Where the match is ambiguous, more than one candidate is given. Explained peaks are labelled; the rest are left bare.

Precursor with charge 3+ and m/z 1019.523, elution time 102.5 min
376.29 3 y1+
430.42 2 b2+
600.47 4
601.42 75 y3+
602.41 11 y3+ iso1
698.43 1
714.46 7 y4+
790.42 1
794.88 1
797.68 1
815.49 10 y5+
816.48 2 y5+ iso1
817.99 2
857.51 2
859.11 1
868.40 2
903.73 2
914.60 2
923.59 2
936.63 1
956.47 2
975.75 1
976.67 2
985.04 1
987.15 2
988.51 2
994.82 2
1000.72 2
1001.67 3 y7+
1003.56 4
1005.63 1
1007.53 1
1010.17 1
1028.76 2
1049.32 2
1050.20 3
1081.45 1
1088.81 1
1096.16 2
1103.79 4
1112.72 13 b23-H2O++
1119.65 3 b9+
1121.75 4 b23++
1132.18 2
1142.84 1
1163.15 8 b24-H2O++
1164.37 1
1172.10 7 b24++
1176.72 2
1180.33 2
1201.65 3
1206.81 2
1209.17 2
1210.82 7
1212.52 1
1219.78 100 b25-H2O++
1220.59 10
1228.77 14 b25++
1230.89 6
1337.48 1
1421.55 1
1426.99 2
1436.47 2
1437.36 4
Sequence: [TMT6plex]-LSPGNSGNYSSGASSASASGSSVTIPQK[TMT6plex]
Conf.: 90%
Modifications: a TMT 6/10/11-plex tag on the N-terminus and a TMT 6/10/11-plex tag on K28 | Elemental formula: C122[13C]8H212N34[15N]2O48 | Share of listed intensity explained: 71% | Backbone bonds with an ion: 7 of 27 | Protein: AF4/FMR2 family member 4 (AFF4, Q9UHB7) | Protein positions: 1061-1088 | Taxon: Homo sapiens | Observed mass: 3055.547 Da

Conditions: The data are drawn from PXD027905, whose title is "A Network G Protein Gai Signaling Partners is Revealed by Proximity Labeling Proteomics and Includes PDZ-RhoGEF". Sample organism: Homo sapiens. Proteolytic enzyme: trypsin. Instrument: Orbitrap Fusion (fragmentation by CID). The fragment scans are low resolution (about ±0.5 m/z).